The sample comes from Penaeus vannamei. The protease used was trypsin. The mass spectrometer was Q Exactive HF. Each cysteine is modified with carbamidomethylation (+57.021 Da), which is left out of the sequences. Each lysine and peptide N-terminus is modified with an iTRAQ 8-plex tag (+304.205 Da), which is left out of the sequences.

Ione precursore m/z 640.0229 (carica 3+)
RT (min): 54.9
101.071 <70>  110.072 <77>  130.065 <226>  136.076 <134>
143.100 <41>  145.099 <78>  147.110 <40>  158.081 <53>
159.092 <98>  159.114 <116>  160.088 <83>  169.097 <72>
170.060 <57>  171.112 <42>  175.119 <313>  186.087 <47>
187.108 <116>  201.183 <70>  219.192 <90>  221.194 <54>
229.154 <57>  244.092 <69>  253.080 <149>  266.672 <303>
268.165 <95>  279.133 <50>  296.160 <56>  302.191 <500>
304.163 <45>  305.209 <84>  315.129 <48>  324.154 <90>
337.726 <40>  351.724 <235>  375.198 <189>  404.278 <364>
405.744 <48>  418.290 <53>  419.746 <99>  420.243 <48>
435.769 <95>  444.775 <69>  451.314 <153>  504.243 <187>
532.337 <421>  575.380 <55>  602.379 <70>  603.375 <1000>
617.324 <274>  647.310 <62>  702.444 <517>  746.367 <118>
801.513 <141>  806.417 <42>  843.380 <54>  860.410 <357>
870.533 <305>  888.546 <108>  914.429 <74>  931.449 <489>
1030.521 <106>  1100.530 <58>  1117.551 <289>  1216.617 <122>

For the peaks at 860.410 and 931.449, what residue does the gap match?
The residue matching the gap of 71.039 is alanine (A), residue mass 71.037.

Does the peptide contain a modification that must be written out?
None.

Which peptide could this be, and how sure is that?
VQAVVSVANELEAER
Conf.: high, 99%

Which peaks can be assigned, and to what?
101.07 [immonium Q], 159.11 [int. VS-CO], 169.10 [int. VS-H2O], 171.11 [int. AV], 175.12 [y1], 186.09 [int. AN], 187.11 [int. VS], 244.09 [int. NE], 304.16 [y2], 315.13 [int. ANE], 375.20 [y3], 404.28 [b1], 504.24 [y4], 532.34 [b2], 575.38 [a3], 603.38 [b3], 617.32 [y5], 702.44 [b4], 746.37 [y6], 801.51 [b5], 843.38 [y7-NH3], 860.41 [y7], 870.53 [b6-H2O], 888.55 [b6], 914.43 [y8-NH3], 931.45 [y8], 1030.52 [y9], 1100.53 [y10-NH3], 1117.55 [y10], 1216.62 [y11]